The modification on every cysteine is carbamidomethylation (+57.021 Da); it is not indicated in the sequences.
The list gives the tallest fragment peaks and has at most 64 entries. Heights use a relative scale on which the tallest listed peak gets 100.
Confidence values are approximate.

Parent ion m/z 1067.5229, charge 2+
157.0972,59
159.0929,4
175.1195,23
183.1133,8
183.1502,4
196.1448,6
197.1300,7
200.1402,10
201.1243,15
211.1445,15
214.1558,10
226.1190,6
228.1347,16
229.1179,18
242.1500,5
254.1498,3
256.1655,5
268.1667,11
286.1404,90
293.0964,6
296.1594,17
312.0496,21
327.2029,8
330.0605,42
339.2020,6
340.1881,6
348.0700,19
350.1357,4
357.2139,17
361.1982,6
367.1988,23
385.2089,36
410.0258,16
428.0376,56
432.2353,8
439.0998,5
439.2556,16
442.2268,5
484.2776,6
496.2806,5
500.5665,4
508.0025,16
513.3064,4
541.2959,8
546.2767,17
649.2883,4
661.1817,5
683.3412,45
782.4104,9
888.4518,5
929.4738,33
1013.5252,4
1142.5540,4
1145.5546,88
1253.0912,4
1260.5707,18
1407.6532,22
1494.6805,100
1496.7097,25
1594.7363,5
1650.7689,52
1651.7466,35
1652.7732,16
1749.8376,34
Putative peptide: GVEVVGVSFDSEFVHNAWR
Chance of being right: 0.99
Theoretical neutral mass: 2133.0280 Da; Precursor mass error: +1.5 ppm; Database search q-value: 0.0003; Measured neutral mass: 2133.031 Da
Labelled peaks: y1 +R 175.1195 | y2 +W 361.1982 | y3 +A 432.2353 | y4 +N 546.2767 | y5 +H 683.3412 | y6 +V 782.4104 | y7 +F 929.4738 | y9 +SE 1145.5546 | y10 +D 1260.5707 | y11 +F 1407.6532 | y12 +S 1494.6805 | y14 +GV 1650.7689 | y15 +V 1749.8376 | b2 +GV 157.0972 | b3 +E 286.1404 | b4 +V 385.2089 | b5 +V 484.2776 | b6 +G 541.2959 | b4-H2O 367.1988 | a4 357.2139 | a6 513.3064 | VE-CO internal 201.1243 | VE internal 229.1179 | VVG internal 256.1655 | SFD internal 350.1357 | imm W 159.0929

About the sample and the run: Runs appear to be phosphoproteomic analyses (HAMMOC phosphopeptide enrichment) of Klebsiella pneumoniae and a magA-related sample. The sample was digested using trypsin.